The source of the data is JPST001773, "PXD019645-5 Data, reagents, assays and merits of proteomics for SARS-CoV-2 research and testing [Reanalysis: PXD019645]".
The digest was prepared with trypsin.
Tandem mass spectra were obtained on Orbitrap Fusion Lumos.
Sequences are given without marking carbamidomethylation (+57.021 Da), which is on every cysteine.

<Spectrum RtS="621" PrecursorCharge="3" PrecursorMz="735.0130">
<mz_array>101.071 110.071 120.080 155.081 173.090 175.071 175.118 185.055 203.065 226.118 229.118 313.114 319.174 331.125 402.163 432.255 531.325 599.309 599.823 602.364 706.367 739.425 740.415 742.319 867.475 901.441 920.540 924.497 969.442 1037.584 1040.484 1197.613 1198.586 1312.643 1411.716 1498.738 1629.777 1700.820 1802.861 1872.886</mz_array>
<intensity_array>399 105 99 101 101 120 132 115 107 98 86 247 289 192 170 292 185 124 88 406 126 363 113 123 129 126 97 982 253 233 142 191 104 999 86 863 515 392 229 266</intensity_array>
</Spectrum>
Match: DSQATAMSVDCLGQHAVLSGR 99%
Modified residues: only the fixed ones
Molecular formula: C88H147N29O33S2
Bonds covered: 18 of 20
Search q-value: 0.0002
Measured neutral mass: 2202.017 Da
Ion assignments:
* 175.118 = y1 +R
* 319.174 = y3 +SG
* 432.255 = y4 +L
* 531.325 = y5 +V
* 602.364 = y6 +A
* 739.425 = y7 +H
* 867.475 = y8 +Q
* 924.497 = y9 +G
* 1037.584 = y10 +L
* 1197.613 = y11 +C
* 599.309 = y11++
* 1312.643 = y12 +D
* 1411.716 = y13 +V
* 706.367 = y13++
* 1498.738 = y14 +S
* 1629.777 = y15 +M
* 1700.820 = y16 +A
* 901.441 = y17++ +T
* 1872.886 = y18 +A
* 203.065 = b2 +DS
* 331.125 = b3 +Q
* 402.163 = b4 +A
* 185.055 = b2-H2O
* 313.114 = b3-H2O
* 175.071 = a2
* 155.081 = AT-H2O internal
* 173.090 = AT internal
* 101.071 = imm. Q
* 110.071 = imm. H